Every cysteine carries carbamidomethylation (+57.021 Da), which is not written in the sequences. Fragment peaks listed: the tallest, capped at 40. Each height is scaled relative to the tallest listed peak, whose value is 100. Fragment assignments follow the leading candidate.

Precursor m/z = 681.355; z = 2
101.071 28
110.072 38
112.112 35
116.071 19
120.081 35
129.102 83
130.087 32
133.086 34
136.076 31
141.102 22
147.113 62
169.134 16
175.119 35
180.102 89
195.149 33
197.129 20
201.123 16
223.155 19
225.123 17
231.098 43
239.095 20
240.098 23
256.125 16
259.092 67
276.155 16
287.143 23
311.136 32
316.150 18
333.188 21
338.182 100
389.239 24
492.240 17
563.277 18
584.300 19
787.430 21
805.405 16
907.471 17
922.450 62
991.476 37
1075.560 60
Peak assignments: 147.11 [y1+], 276.16 [y2+], 389.24 [y3+], 1075.56 [y11+], 287.14 [b2+], 129.10 [y1-H2O+], 130.09 [y1-NH3+], 112.11 [a1+]
Candidate: [+26.0157]-IM[+15.9949]GGSGTEVVLEK [low]

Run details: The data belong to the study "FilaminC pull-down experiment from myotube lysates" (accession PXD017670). The study covers Homo sapiens and Mus musculus. Experimental condition: strain: C2 myotubes; material: myotube lysate pull-down eluate (gel band). For digestion, trypsin was used. Spectra from Q Exactive. Where isotope peaks gave a fragment's charge, it was converted to its singly charged m/z.